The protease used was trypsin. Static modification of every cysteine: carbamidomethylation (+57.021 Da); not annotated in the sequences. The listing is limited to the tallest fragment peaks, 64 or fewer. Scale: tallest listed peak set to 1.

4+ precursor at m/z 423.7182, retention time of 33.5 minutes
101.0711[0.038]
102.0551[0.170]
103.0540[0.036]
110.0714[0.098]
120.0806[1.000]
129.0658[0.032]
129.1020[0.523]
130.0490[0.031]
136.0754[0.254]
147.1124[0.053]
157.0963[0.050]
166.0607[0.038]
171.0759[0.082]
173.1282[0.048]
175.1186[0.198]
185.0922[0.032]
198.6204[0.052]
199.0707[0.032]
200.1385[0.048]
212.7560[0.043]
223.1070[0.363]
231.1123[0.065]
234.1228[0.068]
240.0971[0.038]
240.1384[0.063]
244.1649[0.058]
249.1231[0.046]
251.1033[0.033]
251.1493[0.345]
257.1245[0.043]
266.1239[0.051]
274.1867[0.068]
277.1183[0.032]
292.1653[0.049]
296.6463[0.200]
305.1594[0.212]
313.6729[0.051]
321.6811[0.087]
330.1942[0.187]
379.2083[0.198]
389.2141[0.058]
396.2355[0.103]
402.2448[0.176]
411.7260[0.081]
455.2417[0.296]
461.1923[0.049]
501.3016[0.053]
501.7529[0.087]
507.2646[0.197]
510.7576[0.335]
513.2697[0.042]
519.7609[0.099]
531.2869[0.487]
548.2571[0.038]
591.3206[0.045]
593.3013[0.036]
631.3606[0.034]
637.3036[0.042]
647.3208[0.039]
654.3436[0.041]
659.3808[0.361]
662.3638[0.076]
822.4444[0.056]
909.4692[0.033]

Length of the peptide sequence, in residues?
Residues: 13.

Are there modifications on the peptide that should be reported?
Negative.

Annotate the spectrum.
Imm-F at 120.0806, y4 at 531.2869, internal SY-CO at 223.1070, y5 at 659.3808, b2 at 251.1493, y8-H2O²⁺ at 510.7576, y7²⁺ at 455.2417, Imm-Y at 136.0754, b3 at 379.2083, y1 at 175.1186, b4 at 507.2646, y5²⁺ at 330.1942, y3 at 402.2448, Imm-E at 102.0551, y8²⁺ at 519.7609, Imm-H at 110.0714, y5-NH3²⁺ at 321.6811, y6²⁺ at 411.7260, y2 at 274.1867, y6 at 822.4444, internal HQ at 266.1239, internal YK at 292.1653, internal FE-CO at 249.1231, internal QQ at 257.1245, y4-H2O at 513.2697, b5-NH3 at 637.3036, Imm-Q at 101.0711, y9²⁺ at 593.3013, y7 at 909.4692, internal SY at 251.1033, internal FE at 277.1183

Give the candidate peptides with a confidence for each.
LHQQFESYKEQVR
Match probability: 99%

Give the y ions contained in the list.
y1, y2, y3, y4, y5, y6, y7, y8 and y9.

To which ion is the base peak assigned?
At m/z 120.0806: Imm-F, corresponding to the immonium ion of phenylalanine.